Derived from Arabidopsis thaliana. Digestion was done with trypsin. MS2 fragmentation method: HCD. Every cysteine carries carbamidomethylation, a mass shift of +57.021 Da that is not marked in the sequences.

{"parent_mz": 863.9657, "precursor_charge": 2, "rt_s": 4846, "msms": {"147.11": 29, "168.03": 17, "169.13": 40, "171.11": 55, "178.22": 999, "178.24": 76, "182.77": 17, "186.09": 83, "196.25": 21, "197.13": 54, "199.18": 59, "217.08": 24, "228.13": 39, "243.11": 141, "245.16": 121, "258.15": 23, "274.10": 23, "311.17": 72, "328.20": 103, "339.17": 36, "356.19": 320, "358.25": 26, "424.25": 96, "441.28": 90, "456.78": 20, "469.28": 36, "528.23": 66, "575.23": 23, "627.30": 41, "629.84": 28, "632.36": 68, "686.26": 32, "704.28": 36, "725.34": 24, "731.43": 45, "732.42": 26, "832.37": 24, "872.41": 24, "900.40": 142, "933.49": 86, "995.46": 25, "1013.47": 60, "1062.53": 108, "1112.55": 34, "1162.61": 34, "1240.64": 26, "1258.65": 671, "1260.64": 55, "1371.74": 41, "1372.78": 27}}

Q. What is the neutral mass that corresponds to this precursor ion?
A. M = (m/z − 1.00728) × 2 = 1725.917 Da.

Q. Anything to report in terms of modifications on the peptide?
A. The answer is no.

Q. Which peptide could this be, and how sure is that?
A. LGGQIPVESDVSGEIVK, probability 99%

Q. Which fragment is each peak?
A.
| m/z | ion |
|---|---|
| 147.11 | y1 |
| 171.11 | b2 |
| 228.13 | b3 |
| 243.11 | int. GGQ |
| 274.10 | int. SGE |
| 328.20 | a4 |
| 339.17 | b4-NH3 |
| 356.19 | b4 |
| 441.28 | a5 |
| 469.28 | b5 |
| 528.23 | int. PVESD |
| 627.30 | int. PVESDV |
| 629.84 | y12++ |
| 632.36 | y6 |
| 731.43 | y7 |
| 933.49 | y9 |
| 1062.53 | y10 |
| 1240.64 | y12-H2O |
| 1258.65 | y12 |
| 1371.74 | y13 |